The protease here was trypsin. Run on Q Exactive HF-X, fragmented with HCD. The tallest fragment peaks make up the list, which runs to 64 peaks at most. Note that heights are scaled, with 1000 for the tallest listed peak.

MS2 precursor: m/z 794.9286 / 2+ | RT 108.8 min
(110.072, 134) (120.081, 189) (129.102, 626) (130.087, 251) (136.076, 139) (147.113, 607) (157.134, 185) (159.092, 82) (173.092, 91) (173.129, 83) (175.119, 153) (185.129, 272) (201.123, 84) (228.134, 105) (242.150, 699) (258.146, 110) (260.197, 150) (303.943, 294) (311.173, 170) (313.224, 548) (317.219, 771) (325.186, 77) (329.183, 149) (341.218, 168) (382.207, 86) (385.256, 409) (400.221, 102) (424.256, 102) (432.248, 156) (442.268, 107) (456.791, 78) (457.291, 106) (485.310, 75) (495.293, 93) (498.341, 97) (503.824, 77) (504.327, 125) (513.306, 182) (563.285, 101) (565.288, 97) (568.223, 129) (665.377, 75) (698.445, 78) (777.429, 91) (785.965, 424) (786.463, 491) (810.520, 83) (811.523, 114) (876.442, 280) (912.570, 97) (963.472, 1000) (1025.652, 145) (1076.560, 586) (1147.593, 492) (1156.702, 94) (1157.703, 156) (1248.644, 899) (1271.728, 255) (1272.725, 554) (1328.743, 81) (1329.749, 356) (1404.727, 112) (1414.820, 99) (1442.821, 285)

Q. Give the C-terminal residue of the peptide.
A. Arginine, symbol R.

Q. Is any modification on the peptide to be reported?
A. Yes, list carbamidomethylation on C9 and dioxidation on W10.

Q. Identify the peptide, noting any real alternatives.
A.
1. LAGVTALSC(cam)W(diox)LPLR (strong, 90%)

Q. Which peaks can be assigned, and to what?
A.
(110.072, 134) [unassigned] (120.081, 189) [unassigned] (129.102, 626) [unassigned] (130.087, 251) [unassigned] (136.076, 139) [unassigned] (147.113, 607) [unassigned] (157.134, 185) [a2] (159.092, 82) [Imm-W] (173.092, 91) [unassigned] (173.129, 83) [unassigned] (175.119, 153) [y1] (185.129, 272) [b2] (201.123, 84) [unassigned] (228.134, 105) [int(AGV)] (242.150, 699) [b3] (258.146, 110) [int(GVT)] (260.197, 150) [unassigned] (303.943, 294) [unassigned] (311.173, 170) [unassigned] (313.224, 548) [a4] (317.219, 771) [unassigned] (325.186, 77) [unassigned] (329.183, 149) [int(AGVT)] (341.218, 168) [b4] (382.207, 86) [unassigned] (385.256, 409) [y3] (400.221, 102) [unassigned] (424.256, 102) [b5-H2O] (432.248, 156) [unassigned] (442.268, 107) [b5] (456.791, 78) [unassigned] (457.291, 106) [unassigned] (485.310, 75) [a6] (495.293, 93) [b6-H2O] (498.341, 97) [y4] (503.824, 77) [unassigned] (504.327, 125) [unassigned] (513.306, 182) [b6] (563.285, 101) [unassigned] (565.288, 97) [unassigned] (568.223, 129) [unassigned] (665.377, 75) [unassigned] (698.445, 78) [unassigned] (777.429, 91) [unassigned] (785.965, 424) [unassigned] (786.463, 491) [unassigned] (810.520, 83) [unassigned] (811.523, 114) [unassigned] (876.442, 280) [y6] (912.570, 97) [unassigned] (963.472, 1000) [y7] (1025.652, 145) [unassigned] (1076.560, 586) [y8] (1147.593, 492) [y9] (1156.702, 94) [unassigned] (1157.703, 156) [unassigned] (1248.644, 899) [y10] (1271.728, 255) [unassigned] (1272.725, 554) [unassigned] (1328.743, 81) [unassigned] (1329.749, 356) [unassigned] (1404.727, 112) [y12] (1414.820, 99) [unassigned] (1442.821, 285) [unassigned]

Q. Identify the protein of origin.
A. Acyl-protein thioesterase 1 (Lypla1, P97823), residues 136 to 149.